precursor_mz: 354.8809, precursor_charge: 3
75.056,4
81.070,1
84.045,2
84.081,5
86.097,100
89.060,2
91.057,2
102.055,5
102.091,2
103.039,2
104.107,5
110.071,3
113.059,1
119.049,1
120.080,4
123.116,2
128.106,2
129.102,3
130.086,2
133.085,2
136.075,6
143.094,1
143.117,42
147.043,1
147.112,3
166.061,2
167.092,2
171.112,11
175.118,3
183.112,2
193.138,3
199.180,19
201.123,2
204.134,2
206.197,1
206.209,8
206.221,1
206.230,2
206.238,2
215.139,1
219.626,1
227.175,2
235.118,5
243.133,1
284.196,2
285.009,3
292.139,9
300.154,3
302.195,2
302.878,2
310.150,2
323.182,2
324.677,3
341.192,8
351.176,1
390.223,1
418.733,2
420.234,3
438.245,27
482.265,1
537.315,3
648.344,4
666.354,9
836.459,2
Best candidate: LIGIEVPH(+57.02)K
Confidence: favoured, 75%
Other candidates: none
Neutral mass: 1061.621 Da
Peak annotations:
147.11  y1
341.19  y2
438.25  y3
219.63  y3^2
537.32  y4
666.35  y5
390.22  y6^2
836.46  y7
418.73  y7^2
227.18  b2
284.20  b3
129.10  y1-H2O
130.09  y1-NH3
323.18  y2-H2O
420.23  y3-H2O
648.34  y5-H2O
324.68  y5-H2O^2
199.18  a2
143.12  internal-IG-CO
171.11  internal-IG
215.14  internal-IE-CO
243.13  internal-IE
292.14  internal-PH(+57.02)
300.15  internal-GIE
84.05  Imm-E-H2O
84.08  Imm-K-NH3
86.10  Imm-L/I
102.06  Imm-E
110.07  Imm-H

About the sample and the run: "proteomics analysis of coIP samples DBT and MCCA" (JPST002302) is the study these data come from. The sample was taken from Mus musculus. The sample: genotype: wild type; treatment: anti-MCCA antibody pull-down. Proteins were digested with trypsin. MS instrument: Q Exactive | fragmentation: HCD.